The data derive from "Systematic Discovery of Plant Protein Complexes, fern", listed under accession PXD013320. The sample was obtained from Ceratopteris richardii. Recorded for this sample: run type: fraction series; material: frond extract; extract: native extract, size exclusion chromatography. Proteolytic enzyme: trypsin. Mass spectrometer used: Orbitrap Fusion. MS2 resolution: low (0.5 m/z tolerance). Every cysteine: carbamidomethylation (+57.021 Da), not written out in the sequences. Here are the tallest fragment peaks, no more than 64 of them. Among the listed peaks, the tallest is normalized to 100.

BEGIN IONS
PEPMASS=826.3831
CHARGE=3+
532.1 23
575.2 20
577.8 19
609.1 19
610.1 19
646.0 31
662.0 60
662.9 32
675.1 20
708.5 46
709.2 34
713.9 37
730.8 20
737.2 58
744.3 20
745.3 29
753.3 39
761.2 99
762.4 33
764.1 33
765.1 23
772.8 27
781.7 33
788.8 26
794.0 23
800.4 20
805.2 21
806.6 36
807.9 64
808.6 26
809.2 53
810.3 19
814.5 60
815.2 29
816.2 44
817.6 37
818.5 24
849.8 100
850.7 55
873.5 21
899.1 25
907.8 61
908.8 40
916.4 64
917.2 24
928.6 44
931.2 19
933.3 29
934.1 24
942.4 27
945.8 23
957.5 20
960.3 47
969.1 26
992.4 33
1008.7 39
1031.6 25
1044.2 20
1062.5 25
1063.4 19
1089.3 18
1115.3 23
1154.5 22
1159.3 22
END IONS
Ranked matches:
1. EPIAESSAMQDQEGATAVSVEEAK: highly likely
Chemical formula: C101H165N27O43S
Precursor error: -0.0 ppm
Intensity explained: 26%
Cleavages seen: 10 of 23
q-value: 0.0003
From protein: S1 motif domain-containing protein (KP509_32G048200, A0A8T2QT36)
Order not shown by the fragments: E1-E5, S6-M9, Q12-E13, T16-A17, V20-K24
Peak assignments: {"y5": 575.2, "b6-H2O": 609.1, "y6": 662.0, "y6 13C": 662.9, "b13²⁺": 708.5, "b14²⁺": 737.2, "y7": 761.2, "y7 13C": 762.4, "y15²⁺": 781.7, "y8-NH3": 815.2, "y9": 933.3, "y19²⁺": 969.1, "b20-H2O²⁺": 992.4, "b10": 1044.2, "b11": 1159.3}